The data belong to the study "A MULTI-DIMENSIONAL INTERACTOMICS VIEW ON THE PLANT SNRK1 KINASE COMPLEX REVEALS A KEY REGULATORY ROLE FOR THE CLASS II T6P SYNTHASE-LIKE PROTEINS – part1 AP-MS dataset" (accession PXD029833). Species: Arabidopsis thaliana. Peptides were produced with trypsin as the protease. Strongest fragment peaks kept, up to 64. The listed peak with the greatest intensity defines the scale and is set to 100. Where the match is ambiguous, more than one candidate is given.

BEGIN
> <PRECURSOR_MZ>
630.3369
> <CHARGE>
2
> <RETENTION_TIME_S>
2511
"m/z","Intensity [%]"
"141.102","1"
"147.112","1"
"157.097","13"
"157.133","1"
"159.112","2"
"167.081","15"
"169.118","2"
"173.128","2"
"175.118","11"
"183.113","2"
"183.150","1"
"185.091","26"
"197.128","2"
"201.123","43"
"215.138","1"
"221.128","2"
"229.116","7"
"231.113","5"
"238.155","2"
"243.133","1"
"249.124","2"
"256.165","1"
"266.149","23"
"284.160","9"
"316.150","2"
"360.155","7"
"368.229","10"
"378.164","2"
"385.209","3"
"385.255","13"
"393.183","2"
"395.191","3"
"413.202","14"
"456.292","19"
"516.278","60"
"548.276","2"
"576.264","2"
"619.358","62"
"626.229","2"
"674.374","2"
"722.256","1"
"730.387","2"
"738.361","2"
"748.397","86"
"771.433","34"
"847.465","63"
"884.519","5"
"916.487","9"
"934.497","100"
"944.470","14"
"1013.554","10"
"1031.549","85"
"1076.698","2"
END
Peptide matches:
* DIPSVEYAPLR (99%)
PTMs: none | Share of listed intensity explained: 86% | Cleavages seen: 8 of 10 | Measured neutral mass: 1258.659 Da
What each peak is: 175.118 [y1]; 385.255 [y3]; 456.292 [y4]; 619.358 [y5]; 748.397 [y6]; 847.465 [y7]; 934.497 [y8]; 1031.549 [y9]; 516.278 [y9(2+)]; 229.116 [b2]; 413.202 [b4]; 368.229 [y3-NH3]; 730.387 [y6-H2O]; 916.487 [y8-H2O]; 395.191 [b4-H2O]; 201.123 [a2]; 385.209 [a4]; 157.097 [PS-CO internal]; 167.081 [PS-H2O internal]; 185.091 [PS internal]; 266.149 [PSV-H2O internal]; 284.160 [PSV internal]; 316.150 [SVE internal]; 576.264 [PSVEY internal]